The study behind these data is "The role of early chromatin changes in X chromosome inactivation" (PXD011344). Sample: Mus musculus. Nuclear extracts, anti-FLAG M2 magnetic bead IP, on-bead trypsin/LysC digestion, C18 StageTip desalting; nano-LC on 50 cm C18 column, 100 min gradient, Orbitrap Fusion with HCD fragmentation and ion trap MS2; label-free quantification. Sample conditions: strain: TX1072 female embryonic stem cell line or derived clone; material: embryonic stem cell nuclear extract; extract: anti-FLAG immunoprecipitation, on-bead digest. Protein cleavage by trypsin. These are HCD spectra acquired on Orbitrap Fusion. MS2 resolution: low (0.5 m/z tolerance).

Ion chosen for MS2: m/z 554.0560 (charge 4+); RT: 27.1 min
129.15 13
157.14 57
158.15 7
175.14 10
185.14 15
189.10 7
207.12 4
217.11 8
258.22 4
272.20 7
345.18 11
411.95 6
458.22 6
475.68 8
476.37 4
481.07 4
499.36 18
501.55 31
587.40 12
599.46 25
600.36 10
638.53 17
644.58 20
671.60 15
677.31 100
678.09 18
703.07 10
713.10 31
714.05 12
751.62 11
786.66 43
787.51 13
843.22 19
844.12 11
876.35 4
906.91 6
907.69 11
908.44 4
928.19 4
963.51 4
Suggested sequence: AISEQLFHSQIHHLQIRR - almost certain, 99%
Elemental formula: C98H157N33O26 | Calculated monoisotopic mass: 2212.1978 Da | Precursor mass error: -1.3 ppm | Matched intensity: 53% | Bond coverage: 9 of 17 | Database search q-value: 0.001 | Protein match: UDP-N-acetylglucosamine transferase subunit ALG13 (Alg13, Q9D8C3)
Ion assignments:
129.15 13 ?
157.14 57 a2 or y1-H2O
158.15 7 ?
175.14 10 y1
185.14 15 b2
189.10 7 ?
207.12 4 ?
217.11 8 ?
258.22 4 ?
272.20 7 b3
345.18 11 ?
411.95 6 y6++
458.22 6 ?
475.68 8 y11+++
476.37 4 ?
481.07 4 ?
499.36 18 ?
501.55 31 ?
587.40 12 ?
599.46 25 ?
600.36 10 ?
638.53 17 ?
644.58 20 y10++
671.60 15 ?
677.31 100 y16+++
678.09 18 ?
703.07 10 ?
713.10 31 y11++
714.05 12 ?
751.62 11 ?
786.66 43 y12++
787.51 13 ?
843.22 19 y13++
844.12 11 ?
876.35 4 ?
906.91 6 y14++
907.69 11 ?
908.44 4 b8-H2O
928.19 4 ?
963.51 4 ?